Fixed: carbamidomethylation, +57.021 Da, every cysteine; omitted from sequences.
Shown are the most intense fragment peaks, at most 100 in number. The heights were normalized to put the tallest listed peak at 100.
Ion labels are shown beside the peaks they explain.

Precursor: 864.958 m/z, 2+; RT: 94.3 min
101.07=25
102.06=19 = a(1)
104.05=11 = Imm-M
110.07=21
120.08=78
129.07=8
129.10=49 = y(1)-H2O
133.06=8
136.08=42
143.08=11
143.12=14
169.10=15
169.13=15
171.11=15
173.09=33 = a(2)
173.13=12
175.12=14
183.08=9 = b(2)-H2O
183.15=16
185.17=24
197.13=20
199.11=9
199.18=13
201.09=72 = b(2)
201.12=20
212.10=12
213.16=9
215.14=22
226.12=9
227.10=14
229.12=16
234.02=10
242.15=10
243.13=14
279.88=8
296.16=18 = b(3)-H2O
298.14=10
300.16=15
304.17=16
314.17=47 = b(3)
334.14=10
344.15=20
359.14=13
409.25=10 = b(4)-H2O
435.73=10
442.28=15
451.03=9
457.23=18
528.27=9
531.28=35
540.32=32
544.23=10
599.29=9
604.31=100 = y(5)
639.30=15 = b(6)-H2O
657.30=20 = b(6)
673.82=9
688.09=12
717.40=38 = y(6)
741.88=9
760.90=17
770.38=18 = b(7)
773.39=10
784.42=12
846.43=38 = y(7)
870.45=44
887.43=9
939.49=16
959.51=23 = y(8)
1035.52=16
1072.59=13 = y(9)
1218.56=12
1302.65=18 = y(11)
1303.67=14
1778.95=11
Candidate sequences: {"EAIIDDLLELPNM(+15.99)VK": "very high"}
PTMs: oxidation on M13
Theoretical neutral mass: 1727.9015 Da
Share of listed intensity explained: 37%
Bond coverage: 8 of 14
Protein match: glutamine--fructose-6-phosphate transaminase (isomerizing) (AXG93_1587s1310, A0A176WP27)
Position in protein: 515-529
Species: Marchantia polymorpha
Precursor neutral mass: 1727.901 Da
Residues whose order the peaks leave open: E1-A2, P11-K15

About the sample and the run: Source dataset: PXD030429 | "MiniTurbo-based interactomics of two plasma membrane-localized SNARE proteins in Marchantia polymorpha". The biological source of the sample is Marchantia polymorpha. The digestion used trypsin. Mass spectrometer Q Exactive, fragmentation HCD.